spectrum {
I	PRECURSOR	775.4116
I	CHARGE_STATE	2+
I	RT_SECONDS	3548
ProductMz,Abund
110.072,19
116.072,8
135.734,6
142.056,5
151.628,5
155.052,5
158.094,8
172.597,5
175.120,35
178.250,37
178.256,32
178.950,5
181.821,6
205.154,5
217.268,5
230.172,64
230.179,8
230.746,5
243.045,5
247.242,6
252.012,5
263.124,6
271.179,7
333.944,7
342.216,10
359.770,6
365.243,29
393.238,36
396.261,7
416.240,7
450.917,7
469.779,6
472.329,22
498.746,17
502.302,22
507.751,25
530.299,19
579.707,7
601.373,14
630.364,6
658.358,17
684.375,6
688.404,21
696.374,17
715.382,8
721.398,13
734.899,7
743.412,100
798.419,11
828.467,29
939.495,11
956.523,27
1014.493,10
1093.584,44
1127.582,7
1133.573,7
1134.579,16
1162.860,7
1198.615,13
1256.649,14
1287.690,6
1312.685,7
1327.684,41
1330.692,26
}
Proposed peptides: {"[TMT6plex]-YHQGM[Oxidation]SEIALR": 0.99}
PTMs: a TMT 6/10/11-plex tag on the N-terminus and oxidation on M5
Calculated mass: 1548.7922 Da
Intensity explained: 57%
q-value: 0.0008
Protein: Aldo/keto reductase (Dhaf_2587, B8FVA5)
Species: Desulfitobacterium hafniense
Stretches of unproven order: I8-L10
Peak identities: 110.072 = immonium H; 158.094 = y1-NH3; 175.120 = y1; 230.172 = cleaved tag; 271.179 = y2-NH3; 342.216 = y3-NH3; 365.243 = a1; 393.238 = b1; 472.329 = y4; 502.302 = a2; 530.299 = b2; 601.373 = y5; 630.364 = a3; 658.358 = b3; 688.404 = y6; 715.382 = b4; 743.412 = p-CH4SO(2+); 798.419 = b5-CH4SO; 828.467 = y8-CH4SO; 956.523 = y9-CH4SO; 1014.493 = b7-CH4SO; 1093.584 = y10-CH4SO; 1127.582 = b8-CH4SO; 1198.615 = b9-CH4SO

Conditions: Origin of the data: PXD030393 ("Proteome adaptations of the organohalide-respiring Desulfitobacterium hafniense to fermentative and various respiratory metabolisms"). Taxonomy: Desulfitobacterium hafniense DCB-2. Sample details: strain: DCB-2; material: cells; extract: OFF-Gel peptide fraction; fraction: 09. Digestion: trypsin. Instrument: Orbitrap Fusion Lumos, HCD.